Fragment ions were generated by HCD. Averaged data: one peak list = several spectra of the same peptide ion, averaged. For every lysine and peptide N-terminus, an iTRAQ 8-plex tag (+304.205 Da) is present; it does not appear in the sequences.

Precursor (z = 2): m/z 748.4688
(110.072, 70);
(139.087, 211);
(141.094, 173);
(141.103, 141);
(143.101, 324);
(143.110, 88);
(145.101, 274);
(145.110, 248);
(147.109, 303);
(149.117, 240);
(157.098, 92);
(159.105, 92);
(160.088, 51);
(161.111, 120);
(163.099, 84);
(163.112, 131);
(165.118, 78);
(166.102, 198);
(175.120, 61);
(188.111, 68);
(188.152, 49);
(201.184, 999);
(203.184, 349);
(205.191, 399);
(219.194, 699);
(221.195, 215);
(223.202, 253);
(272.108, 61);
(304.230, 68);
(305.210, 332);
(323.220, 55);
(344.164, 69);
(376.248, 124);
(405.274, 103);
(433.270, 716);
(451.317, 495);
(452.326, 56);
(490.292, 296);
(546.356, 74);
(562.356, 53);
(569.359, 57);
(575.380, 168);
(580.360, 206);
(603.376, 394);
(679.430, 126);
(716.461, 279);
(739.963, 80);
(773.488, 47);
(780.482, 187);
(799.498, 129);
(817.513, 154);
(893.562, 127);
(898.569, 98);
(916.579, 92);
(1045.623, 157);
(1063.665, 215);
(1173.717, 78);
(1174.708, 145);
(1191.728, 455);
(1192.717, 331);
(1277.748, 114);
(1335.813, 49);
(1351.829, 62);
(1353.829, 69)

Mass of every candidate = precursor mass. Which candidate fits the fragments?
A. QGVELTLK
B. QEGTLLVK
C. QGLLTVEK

Option C: QGLLTVEK.

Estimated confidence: 0.99
Assignments:
- tag ion, 305.210
- a1, 405.274
- b1, 433.270
- y1, 451.317
- y1 13C, 452.326
- b2, 490.292
- y2-H2O, 562.356
- a3, 575.380
- y2, 580.360
- b3, 603.376
- y3, 679.430
- b4, 716.461
- p-NH3(2+), 739.963
- y4, 780.482
- b5-H2O, 799.498
- b5, 817.513
- y5, 893.562
- b6-H2O, 898.569
- b6, 916.579
- b7, 1045.623
- y7, 1063.665